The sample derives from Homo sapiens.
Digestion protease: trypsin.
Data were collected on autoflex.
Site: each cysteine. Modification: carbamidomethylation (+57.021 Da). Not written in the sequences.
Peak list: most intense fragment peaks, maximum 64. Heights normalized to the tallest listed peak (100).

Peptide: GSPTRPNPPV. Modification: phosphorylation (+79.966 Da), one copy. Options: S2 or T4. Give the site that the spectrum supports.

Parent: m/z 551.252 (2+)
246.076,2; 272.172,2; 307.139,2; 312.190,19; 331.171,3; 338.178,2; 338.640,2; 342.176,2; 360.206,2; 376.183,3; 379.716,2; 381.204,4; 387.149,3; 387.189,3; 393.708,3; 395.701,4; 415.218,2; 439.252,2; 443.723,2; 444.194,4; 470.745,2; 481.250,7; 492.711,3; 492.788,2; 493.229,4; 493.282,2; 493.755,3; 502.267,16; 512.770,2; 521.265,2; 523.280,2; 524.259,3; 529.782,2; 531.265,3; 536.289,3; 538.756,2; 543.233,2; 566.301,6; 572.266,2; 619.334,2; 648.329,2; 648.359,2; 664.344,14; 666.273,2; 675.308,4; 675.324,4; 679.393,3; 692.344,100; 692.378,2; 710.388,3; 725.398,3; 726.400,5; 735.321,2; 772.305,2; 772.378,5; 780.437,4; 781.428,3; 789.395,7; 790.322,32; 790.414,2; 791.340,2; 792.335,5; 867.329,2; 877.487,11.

The observation of y8^2 at 439.252, y7 at 780.437 and y8 at 877.487 is consistent with S2 and inconsistent with T4. The residue carrying it is S2: GS[Phospho]PTRPNPPV.

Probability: 99%
Explained peaks: y3 +PPV (312.190), y5 +PN (523.280), y6 +R (679.393), y7 +T (780.437), y8 +P (877.487), y8^2 (439.252), b6^2 (338.640), b7 +N (790.322), b8^2 +P (444.194), b9^2 +P (492.711), b5-H3PO4 (481.250), b7-H3PO4 (692.344), b7-H2O (772.305), b7-NH3^2 (387.149), b8-H3PO4 (789.395), b9-H3PO4^2 (443.723), p-H3PO4^2 (502.267), PTRPN internal (566.301)